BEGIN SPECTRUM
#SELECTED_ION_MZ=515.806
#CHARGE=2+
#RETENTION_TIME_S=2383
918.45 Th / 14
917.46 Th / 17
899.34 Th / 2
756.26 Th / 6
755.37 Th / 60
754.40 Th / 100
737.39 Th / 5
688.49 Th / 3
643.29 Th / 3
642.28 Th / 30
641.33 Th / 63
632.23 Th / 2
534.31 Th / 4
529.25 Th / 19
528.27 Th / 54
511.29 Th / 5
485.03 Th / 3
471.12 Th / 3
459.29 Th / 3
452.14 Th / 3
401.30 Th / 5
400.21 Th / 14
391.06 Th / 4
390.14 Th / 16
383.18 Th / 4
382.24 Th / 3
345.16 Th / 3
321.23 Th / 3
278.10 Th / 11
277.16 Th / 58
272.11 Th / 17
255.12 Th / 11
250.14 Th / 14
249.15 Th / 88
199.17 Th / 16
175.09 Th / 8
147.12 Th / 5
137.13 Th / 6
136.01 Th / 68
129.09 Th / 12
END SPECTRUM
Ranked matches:
- LYIIQQPR (50%)
- LYLIQQPR (50%)
The I/L forms fit the peaks equally well.
Neutral mass: 1029.597 Da
Ions assigned for the first candidate:
mz,ion
175.09,y1
272.11,y2
400.21,y3
528.27,y4
641.33,y5
321.23,y5^2+
754.40,y6
917.46,y7
459.29,y7^2+
277.16,b2
390.14,b3
255.12,y2-17
382.24,y3-18
383.18,y3-17
511.29,y4-17
737.39,y6-17
249.15,a2
136.01,imm(Y)
391.06,b3 isotope
529.25,y4 isotope
642.28,y5 isotope
755.37,y6 isotope

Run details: The specimen is from Xenopus laevis. Conditions of this sample: material: egg extract; extract: biotinylated H3.3 N-terminal tail peptide pull-down, streptavidin beads. The sample was digested using trypsin. Instrument: Orbitrap Fusion (fragmentation by HCD). Low-resolution MS/MS; allow 0.5 m/z on fragment masses.